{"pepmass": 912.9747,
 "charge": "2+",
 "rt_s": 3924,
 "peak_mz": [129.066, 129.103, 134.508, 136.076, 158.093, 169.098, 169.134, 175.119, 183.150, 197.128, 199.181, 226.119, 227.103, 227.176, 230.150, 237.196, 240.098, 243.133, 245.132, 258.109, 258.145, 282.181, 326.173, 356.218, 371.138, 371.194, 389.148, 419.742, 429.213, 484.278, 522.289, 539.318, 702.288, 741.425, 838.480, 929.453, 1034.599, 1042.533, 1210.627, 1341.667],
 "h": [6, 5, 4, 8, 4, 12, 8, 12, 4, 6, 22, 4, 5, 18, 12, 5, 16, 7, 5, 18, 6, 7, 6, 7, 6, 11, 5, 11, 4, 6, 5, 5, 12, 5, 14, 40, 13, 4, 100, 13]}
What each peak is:
- 136.076: imm. Y
- 158.093: y1-NH3
- 169.098: int. PA
- 175.119: y1
- 199.181: a2
- 227.176: b2
- 240.098: int. EQ-H2O
- 243.133: int. LE
- 258.109: int. EQ
- 282.181: int. PAI
- 356.218: b3
- 371.138: int. EQM-H2O
- 371.194: int. LEQ
- 389.148: int. EQM
- 429.213: int. PLW(diox)
- 484.278: b4
- 702.288: y4-NH3
- 929.453: y6
- 1042.533: y7
- 1210.627: y9
- 1341.667: y10
Best hit: LLEQMPAIPLW(diox)YYR (85%)
Modified residues: dioxidation on W11 | Formula: C87H129N19O22S | Mass error: +3.7 ppm | Explained intensity: 72% | Bond coverage: 7 of 13 | Precursor neutral mass: 1823.935 Da

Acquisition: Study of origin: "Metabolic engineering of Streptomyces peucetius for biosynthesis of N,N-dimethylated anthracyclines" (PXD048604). The sample originates from Streptomyces peucetius subsp. caesius. The proteins were cleaved with trypsin. Recorded with HCD fragmentation (instrument: Q Exactive HF).